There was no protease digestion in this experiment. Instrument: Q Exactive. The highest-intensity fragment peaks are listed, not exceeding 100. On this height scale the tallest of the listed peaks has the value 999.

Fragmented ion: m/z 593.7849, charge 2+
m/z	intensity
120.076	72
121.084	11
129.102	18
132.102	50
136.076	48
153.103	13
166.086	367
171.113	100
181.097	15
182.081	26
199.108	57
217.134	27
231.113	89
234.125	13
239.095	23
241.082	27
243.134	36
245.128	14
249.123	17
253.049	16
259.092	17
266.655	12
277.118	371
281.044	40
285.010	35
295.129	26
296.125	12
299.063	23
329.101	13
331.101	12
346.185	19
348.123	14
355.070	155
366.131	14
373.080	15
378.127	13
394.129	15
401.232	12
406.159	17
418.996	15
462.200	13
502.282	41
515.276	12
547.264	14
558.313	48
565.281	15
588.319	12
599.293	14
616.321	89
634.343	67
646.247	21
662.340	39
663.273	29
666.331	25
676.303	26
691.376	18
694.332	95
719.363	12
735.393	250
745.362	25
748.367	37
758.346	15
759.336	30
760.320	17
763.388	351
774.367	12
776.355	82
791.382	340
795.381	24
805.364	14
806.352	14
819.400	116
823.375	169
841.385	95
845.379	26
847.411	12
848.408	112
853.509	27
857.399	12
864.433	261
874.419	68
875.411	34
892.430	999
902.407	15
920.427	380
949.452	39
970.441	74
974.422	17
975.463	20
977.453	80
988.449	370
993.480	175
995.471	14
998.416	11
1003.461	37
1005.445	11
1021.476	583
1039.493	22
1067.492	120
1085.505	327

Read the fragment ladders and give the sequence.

The precursor at m/z 593.7849 with charge 2+ has a neutral mass of 1185.555 Da.

y series, read from the C-terminus, beginning at water plus a proton (19.018):
y1 166.086: +147.068 = F
y2 295.129: +129.043 = E
y ion 841.385: +546.256 = residues left unassigned
y ion 988.449: +147.064 = F
y ion 1085.505: +97.056 = P
The last y ion falls 101.06 short of MH+, which corresponds to T

Here is the b series, read from the N-terminus and starting from a proton (1.007):
b2 199.108: +198.101 = a gap (could be P + T, in either order)
b4 502.282: +303.174 = a gap (could be F + R, in either order)
b5 616.321: +114.039 = N
b6 763.388: +147.067 = F
b7 892.430: +129.042 = E
b8 1021.476: +129.046 = E
Final b -> MH+ less water: 147.08 = F

Given the precursor mass, the b ion at 502.282 and the y ion at 841.385 break bonds that are 156.10 apart: R

Matched to TPFRNFEEF, 1185.545 Da calc.

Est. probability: 99%
Ions assigned:
* 166.086 = y1
* 295.129 = y2
* 841.385 = y6
* 988.449 = y7
* 1085.505 = y8
* 199.108 = b2
* 502.282 = b4
* 616.321 = b5
* 763.388 = b6
* 892.430 = b7
* 1021.476 = b8
* 277.118 = y2-H2O
* 406.159 = y3-H2O
* 823.375 = y6-H2O
* 970.441 = y7-H2O
* 1067.492 = y8-H2O
* 181.097 = b2-H2O
* 599.293 = b5-NH3
* 874.419 = b7-H2O
* 875.411 = b7-NH3
* 1003.461 = b8-H2O
* 171.113 = a2
* 735.393 = a6
* 864.433 = a7
* 993.480 = a8
* 217.134 = int PF-CO
* 241.082 = int EE-H2O
* 245.128 = int PF
* 259.092 = int EE
* 401.232 = int PFR
* 515.276 = int PFRN
* 547.264 = int RNFE
* 662.340 = int PFRNF
* 791.382 = int PFRNFE